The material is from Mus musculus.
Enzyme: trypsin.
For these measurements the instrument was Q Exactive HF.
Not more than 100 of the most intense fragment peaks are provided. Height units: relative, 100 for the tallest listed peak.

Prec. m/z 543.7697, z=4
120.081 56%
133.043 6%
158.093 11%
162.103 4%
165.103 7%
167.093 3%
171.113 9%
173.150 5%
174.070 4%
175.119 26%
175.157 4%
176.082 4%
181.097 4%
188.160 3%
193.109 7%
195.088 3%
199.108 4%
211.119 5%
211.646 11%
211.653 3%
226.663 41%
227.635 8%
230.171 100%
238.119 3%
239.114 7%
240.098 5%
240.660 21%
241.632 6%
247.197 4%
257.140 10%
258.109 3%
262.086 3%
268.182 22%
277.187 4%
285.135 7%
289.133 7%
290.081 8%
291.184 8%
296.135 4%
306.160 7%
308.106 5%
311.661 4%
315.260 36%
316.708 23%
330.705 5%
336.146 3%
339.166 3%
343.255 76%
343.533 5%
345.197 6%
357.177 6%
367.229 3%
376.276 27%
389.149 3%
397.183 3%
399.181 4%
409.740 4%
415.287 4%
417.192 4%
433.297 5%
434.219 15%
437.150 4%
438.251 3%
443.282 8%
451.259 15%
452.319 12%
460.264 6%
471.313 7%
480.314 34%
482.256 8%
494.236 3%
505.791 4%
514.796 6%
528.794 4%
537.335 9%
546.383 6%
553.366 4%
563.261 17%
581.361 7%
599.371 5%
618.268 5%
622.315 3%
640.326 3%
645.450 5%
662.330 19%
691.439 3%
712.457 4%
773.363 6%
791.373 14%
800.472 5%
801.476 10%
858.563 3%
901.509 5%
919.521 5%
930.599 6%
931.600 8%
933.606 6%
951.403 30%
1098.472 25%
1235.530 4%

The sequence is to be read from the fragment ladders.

The uncharged mass of the precursor at m/z 543.7697 (4+) is 2171.050 Da.

y series from the C-terminal end, starting value H2O + H+ (19.018):
y1 175.119: +156.101 = R
y2 306.160: +131.041 = M
y3 434.219: +128.059 = Q
y4 563.261: +129.042 = E
y5 662.330: +99.069 = V
y6 791.373: +129.043 = E
y7 951.403: +160.030 = C(+57.02)
y8 1098.472: +147.069 = F
y9 1235.530: +137.058 = H
Taking the last y ion from MH+ leaves 936.53 = an unresolved gap

b ladder, starting at 1.007 for a proton, read from the N-terminus:
b1 343.255: +342.248 = L/I with the terminal +229.16
b2 480.314: +137.059 = H
b3 581.361: +101.047 = T

The complement of y 1235.530 lies 356.17 from b 581.361: an unresolved gap

Reading, N- to C-terminus: [TMT6plex]-LHT[gap 356.17]HFC[Carbamidomethyl]EVEQMR (unresolved stretches are given as masses). Each L may be isoleucine.

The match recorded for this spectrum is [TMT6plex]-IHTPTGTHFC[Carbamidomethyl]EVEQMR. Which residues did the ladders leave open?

- PTGT: calculated 356.170, observed 356.17
The peptide's calculated mass is 2171.045 Da.

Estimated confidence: firm, 99%
Explained peaks:
ion	m/z
immonium F	120.081
immonium C(cam)	133.043
y1-NH3	158.093
int. TP-CO	171.113
y1	175.119
int. TP-H2O	181.097
int. TP	199.108
int. HT-CO	211.119
whole tag	230.171
int. HT	239.114
int. EQ-H2O	240.098
b2^2	240.660
int. HF-CO	257.140
int. EQ	258.109
int. C[Carbamidomethyl]E-CO	262.086
int. HF	285.135
y2-NH3	289.133
int. C[Carbamidomethyl]E	290.081
b3^2	291.184
int. GTH	296.135
y2	306.160
int. FC[Carbamidomethyl]	308.106
a1	315.260
b4-H2O^2	330.705
int. VEQ-H2O	339.166
b1	343.255
int. VEQ	357.177
int. C[Carbamidomethyl]EV	389.149
int. TGTH	397.183
b6-H2O^2	409.740
y3-NH3	417.192
y3	434.219
int. FC[Carbamidomethyl]E	437.150
a2	452.319
b7-H2O^2	460.264
b2	480.314
int. PTGTH	494.236
b8-H2O^2	528.794
a3	553.366
y4	563.261
b3	581.361
y9^2	618.268
y5	662.330
y6-H2O	773.363
y6	791.373
b7-H2O	919.521
y7	951.403
y8	1098.472
y9	1235.530